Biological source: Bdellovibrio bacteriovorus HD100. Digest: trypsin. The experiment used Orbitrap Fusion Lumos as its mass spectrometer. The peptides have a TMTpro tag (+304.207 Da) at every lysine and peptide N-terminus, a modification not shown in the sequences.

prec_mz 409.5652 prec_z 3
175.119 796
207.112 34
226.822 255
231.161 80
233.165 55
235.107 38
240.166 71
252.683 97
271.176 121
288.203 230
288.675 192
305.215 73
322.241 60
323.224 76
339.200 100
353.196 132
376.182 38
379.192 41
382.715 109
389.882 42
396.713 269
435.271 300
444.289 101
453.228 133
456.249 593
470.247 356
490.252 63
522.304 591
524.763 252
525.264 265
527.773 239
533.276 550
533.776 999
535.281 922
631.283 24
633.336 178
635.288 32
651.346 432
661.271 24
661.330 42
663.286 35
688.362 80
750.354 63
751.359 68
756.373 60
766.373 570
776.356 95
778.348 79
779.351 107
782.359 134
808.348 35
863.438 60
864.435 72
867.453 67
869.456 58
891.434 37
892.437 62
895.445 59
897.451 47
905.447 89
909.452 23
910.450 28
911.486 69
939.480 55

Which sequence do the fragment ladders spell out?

Precursor (3+) at m/z 409.5652: neutral mass 1225.674 Da.

y series, read from the C-terminus, beginning at water plus a proton (19.018):
y1 175.119: +156.101 = R
y2 288.203: +113.084 = L/I
y3 435.271: +147.068 = F
y4 522.304: +87.033 = S
y5 651.346: +129.042 = E
y6 766.373: +115.027 = D
What remains between the final y ion and the whole peptide (MH+)? 460.31 = R with the terminal +304.21

RDESFIR, calculated mass 1225.674 Da, is the peptide that was matched. Caveat: nothing in these steps tells L from I.

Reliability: secure, 99%
Fragment ions:
175.119,y1
522.304,y4
766.373,y6
651.346,y5
470.247,b5^2+
435.271,y3
396.713,b4^2+
288.203,y2
288.675,b2^2+
633.336,y5-H2O
353.196,b3^2+
271.176,y2-NH3
688.362,b3-NH3
231.161,b1^2+
305.215,tag ion
911.486,a5
939.480,b5